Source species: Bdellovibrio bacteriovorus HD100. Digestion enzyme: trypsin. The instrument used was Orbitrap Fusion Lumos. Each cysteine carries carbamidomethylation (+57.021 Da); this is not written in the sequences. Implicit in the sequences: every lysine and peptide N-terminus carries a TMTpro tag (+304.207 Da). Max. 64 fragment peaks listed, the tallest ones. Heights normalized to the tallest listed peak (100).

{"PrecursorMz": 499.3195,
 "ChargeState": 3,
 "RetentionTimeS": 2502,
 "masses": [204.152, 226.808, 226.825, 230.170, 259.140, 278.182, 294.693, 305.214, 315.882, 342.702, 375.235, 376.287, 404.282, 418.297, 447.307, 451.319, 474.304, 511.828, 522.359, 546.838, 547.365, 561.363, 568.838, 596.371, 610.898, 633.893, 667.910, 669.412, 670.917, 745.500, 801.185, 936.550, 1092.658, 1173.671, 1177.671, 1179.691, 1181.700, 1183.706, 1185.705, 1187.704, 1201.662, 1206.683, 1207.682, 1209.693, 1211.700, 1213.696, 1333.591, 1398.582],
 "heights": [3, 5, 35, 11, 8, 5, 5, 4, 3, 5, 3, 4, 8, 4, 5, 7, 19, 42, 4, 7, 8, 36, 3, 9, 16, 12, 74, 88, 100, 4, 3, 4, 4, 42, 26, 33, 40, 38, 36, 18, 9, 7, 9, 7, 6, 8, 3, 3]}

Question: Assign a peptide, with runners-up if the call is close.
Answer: VKGEVVTR (very high, 99%)

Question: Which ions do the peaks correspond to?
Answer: 511.828 is b4++ | 561.363 is b5++ | 474.304 is y4 | 610.898 is b6++ | 404.282 is b1 | 259.140 is y2-NH3 | 546.838 is y7++ | 447.307 is b3++ | 305.214 is cleaved tag | 376.287 is a1 | 375.235 is y3

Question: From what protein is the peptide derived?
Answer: Glutamine--tRNA ligase (glnS, Q6MN89), residues 33 to 40.

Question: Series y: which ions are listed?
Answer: y3, y4 and y7.

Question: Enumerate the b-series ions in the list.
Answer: b1, b3, b4, b5 and b6.